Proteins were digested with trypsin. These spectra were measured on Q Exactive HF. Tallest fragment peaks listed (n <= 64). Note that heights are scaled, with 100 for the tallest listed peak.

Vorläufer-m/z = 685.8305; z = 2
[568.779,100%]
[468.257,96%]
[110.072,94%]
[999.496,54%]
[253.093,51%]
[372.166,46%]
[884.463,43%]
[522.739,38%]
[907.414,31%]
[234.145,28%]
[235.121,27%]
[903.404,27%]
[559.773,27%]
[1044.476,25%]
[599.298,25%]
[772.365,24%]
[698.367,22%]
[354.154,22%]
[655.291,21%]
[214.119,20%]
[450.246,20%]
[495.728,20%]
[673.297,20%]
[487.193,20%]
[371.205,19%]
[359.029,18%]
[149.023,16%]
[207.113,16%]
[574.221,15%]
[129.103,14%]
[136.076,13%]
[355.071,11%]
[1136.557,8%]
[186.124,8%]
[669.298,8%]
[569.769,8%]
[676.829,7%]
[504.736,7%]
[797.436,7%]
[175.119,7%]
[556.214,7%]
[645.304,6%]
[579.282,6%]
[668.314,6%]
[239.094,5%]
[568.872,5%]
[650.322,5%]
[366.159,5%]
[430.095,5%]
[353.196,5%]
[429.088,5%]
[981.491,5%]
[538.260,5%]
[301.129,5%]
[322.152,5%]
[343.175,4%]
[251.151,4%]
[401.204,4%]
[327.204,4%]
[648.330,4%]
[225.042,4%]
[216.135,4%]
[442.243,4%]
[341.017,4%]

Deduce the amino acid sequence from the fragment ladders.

Precursor (2+) at m/z 685.8305: neutral mass 1369.646 Da.

y series, C-terminal residue first, counted from water plus a proton (19.018):
y2 234.145: +215.127 = possibly K + S
y3 371.205: +137.060 = H
y4 468.257: +97.052 = P
y5 599.298: +131.041 = M
y6 698.367: +99.069 = V
y7 797.436: +99.069 = V
y8 884.463: +87.027 = S
y9 999.496: +115.033 = D
y10 1136.557: +137.061 = H
What is left from the last y ion to MH+: 234.10 = possibly A + Y, or F + S, or H + P

b ladder, starting at 1.007 for a proton, read from the N-terminus:
b(n) 372.166: +371.159 = a stretch of undetermined residues
b(n) 487.193: +115.027 = D
b(n) 574.221: +87.028 = S
b(n) 673.297: +99.076 = V
b(n) 772.365: +99.068 = V
b(n) 903.404: +131.039 = M

Combined: [234.10]HDSVVMPH[215.127]. These steps give only the mass of each gap.

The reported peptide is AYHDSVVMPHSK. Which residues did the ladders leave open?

234.10: AY, 234.100 by calculation
215.127: SK, 215.127 by calculation
Whole peptide: calculated 1369.645 Da, measured 1369.646.

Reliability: near certain
Fragment assignments: 110.07 imm H, 129.10 y1-H2O, 136.08 imm Y, 207.11 a2, 216.14 y2-H2O, 234.15 y2, 235.12 int PH, 253.09 int HD, 301.13 int YH, 322.15 int PHS, 353.20 y3-H2O, 354.15 b3-H2O, 366.16 int MPH, 371.21 y3, 372.17 b3, 401.20 int DSVV, 450.25 y4-H2O, 468.26 y4, 487.19 b4, 556.21 b5-H2O, 559.77 y10-H2O^2+, 568.78 y10^2+, 574.22 b5, 599.30 y5, 645.30 a6, 655.29 b6-H2O, 673.30 b6, 676.83 precursor-H2O^2+, 698.37 y6, 772.37 b7, 797.44 y7, 884.46 y8, 903.40 b8, 981.49 y9-H2O, 999.50 y9, 1136.56 y10
Further peaks fit a co-eluting peptide: NVIHGSDSVESAR, 2+, precursor 685.84. Ions: 175.12 y1, 214.12 b2, 327.20 b3, 648.33 y6, 907.41 y9, 1044.48 y10